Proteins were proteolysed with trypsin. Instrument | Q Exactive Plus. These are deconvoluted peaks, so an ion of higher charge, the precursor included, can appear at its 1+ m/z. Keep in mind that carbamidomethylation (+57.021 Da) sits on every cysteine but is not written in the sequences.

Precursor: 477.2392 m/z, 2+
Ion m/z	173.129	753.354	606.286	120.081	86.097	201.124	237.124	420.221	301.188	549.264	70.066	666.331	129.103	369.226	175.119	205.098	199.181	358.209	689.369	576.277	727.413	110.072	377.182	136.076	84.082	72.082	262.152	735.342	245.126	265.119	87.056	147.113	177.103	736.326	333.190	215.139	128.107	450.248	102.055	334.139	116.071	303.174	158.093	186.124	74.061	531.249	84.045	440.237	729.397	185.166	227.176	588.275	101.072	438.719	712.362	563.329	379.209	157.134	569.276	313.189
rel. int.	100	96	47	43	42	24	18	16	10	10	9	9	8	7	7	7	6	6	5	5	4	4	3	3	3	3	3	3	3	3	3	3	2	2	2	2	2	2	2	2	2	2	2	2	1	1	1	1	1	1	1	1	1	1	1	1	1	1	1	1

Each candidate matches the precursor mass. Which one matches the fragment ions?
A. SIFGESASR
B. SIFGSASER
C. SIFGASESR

It's A: SIFGESASR.

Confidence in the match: 99%
Identified fragments:
173.129	a2
753.354	y7
606.286	y6
120.081	immonium F
86.097	immonium L/I
201.124	b2
420.221	y4
549.264	y5
175.119	y1
205.098	internal FG
377.182	y7 2+
262.152	y2
735.342	y7-H2O
245.126	y2-NH3
177.103	internal FG-CO
736.326	y7-NH3
333.190	y3
102.055	immonium E
334.139	internal FGE
158.093	y1-NH3
531.249	y5-H2O
84.045	immonium E-H2O
588.275	y6-H2O